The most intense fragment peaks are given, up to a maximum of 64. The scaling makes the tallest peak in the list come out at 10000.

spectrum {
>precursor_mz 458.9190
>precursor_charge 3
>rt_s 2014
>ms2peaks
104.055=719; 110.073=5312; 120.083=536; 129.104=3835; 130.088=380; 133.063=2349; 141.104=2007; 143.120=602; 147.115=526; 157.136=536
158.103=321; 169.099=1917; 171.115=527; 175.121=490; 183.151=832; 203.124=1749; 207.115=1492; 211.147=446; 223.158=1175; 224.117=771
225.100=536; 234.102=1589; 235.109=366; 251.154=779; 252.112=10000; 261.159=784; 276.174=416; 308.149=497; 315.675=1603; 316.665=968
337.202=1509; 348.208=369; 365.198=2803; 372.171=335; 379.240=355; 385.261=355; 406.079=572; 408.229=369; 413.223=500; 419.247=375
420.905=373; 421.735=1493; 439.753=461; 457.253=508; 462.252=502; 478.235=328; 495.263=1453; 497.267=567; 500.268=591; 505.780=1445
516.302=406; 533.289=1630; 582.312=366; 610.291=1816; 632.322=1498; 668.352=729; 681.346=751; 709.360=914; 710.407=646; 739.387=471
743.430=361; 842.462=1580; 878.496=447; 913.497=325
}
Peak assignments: 110.07 imm H | 120.08 imm F | 133.06 y1 | 141.10 internal-PA-CO | 169.10 internal-PA | 183.15 internal-IP-CO | 207.12 internal-SF-CO | 211.15 internal-IP | 223.16 internal-HI-CO | 224.12 a3 | 225.10 internal-HS | 234.10 b3-H2O | 235.11 internal-SF | 251.15 internal-HI | 252.11 b3 | 261.16 y2 | 276.17 internal-FK | 308.15 y5-NH3++ | 315.68 b7++ | 316.67 y5++ | 337.20 a4 | 348.21 internal-HIP | 365.20 b4 | 372.17 internal-HSF | 379.24 internal-IPAP | 408.23 y3 | 413.22 y7-NH3++ | 419.25 internal-HIPA | 420.91 y11+++ | 421.74 y7++ | 457.25 y8++ | 462.25 b5 | 478.24 y4-NH3 | 495.26 y4 | 497.27 y9-NH3++ | 500.27 internal-HSFK | 505.78 y9++ | 516.30 internal-PAPIH | 533.29 b6 | 582.31 internal-PIHSF | 632.32 y5 | 710.41 internal-PIHSFK | 743.43 b8 | 842.46 y7 | 913.50 y8
Candidates:
1. GGHIPAPIHSFKN | 99%
PTMs: none
Error: +10.7 ppm
Matched intensity: 77%
Backbone bonds with an ion: 11 of 12
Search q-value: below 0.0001
Precursor neutral mass: 1373.735 Da
Order taken from the database: none

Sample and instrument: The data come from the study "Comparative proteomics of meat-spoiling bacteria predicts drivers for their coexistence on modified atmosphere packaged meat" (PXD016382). The sample: material: bacterial cells; medium: meat simulation medium; time: exponential growth phase. Cleaved with trypsin. Which instrument and fragmentation? Q Exactive HF-X and HCD.